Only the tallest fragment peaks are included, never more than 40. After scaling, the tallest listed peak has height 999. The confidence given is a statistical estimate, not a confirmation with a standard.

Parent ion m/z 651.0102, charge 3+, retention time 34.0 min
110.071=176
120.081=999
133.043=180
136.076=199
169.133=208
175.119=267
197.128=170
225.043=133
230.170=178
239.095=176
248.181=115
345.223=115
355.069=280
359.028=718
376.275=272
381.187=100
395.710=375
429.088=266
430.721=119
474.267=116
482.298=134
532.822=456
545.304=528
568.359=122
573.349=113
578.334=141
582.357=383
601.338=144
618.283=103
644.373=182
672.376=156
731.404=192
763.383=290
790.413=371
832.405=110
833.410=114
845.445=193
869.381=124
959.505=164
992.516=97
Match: GGQQVHGVPVFNSVAEAVR (confident)
Modified residues: none; Error: +0.8 ppm; Backbone bonds with an ion: 10 of 18; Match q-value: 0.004; Precursor neutral mass: 1950.009 Da
Annotation:
110.071=176 = imm. H
120.081=999 = imm. F
133.043=180 = n/a
136.076=199 = n/a
169.133=208 = n/a
175.119=267 = y1
197.128=170 = n/a
225.043=133 = n/a
230.170=178 = n/a
239.095=176 = n/a
248.181=115 = n/a
345.223=115 = y3
355.069=280 = n/a
359.028=718 = n/a
376.275=272 = n/a
381.187=100 = n/a
395.710=375 = n/a
429.088=266 = n/a
430.721=119 = b9(2+)
474.267=116 = y4
482.298=134 = n/a
532.822=456 = n/a
545.304=528 = y5
568.359=122 = n/a
573.349=113 = n/a
578.334=141 = n/a
582.357=383 = n/a
601.338=144 = n/a
618.283=103 = n/a
644.373=182 = y6
672.376=156 = n/a
731.404=192 = y7
763.383=290 = b8
790.413=371 = n/a
832.405=110 = n/a
833.410=114 = n/a
845.445=193 = y8
869.381=124 = n/a
959.505=164 = b10
992.516=97 = y9

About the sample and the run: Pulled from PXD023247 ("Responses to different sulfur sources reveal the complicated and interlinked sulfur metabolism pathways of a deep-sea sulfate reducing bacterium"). Source organism: Oceanidesulfovibrio marinus. Sample details: run type: fraction series; strain: CS1; material: cells. Digestion enzyme: trypsin. Measured on Q Exactive Plus (HCD).